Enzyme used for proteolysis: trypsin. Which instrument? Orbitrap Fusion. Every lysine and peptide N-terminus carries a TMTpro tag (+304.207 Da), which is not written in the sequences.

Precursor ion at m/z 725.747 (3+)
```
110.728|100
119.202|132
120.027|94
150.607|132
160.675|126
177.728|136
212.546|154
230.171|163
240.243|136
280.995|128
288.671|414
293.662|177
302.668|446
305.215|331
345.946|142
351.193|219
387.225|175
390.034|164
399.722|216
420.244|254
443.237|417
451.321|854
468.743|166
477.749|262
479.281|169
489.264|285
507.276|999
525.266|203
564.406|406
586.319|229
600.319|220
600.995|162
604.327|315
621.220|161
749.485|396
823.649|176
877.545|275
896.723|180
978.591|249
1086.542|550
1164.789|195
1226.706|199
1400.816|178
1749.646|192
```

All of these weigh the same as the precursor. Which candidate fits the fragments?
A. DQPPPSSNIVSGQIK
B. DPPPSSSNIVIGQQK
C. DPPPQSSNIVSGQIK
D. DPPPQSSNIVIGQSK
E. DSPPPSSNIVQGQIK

Answer: E
Match counts for b and y ions: 4 for A, 4 for B, 4 for C, 2 for D and 8 for E.

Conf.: confident, 99%
Fragment assignments: 305.215 [tag ion], 420.244 [b1], 451.321 [y1], 479.281 [a2], 489.264 [b2-18], 507.276 [b2], 564.406 [y2], 586.319 [b3-18], 604.327 [b3], 749.485 [y4], 877.545 [y5], 1086.542 [b8]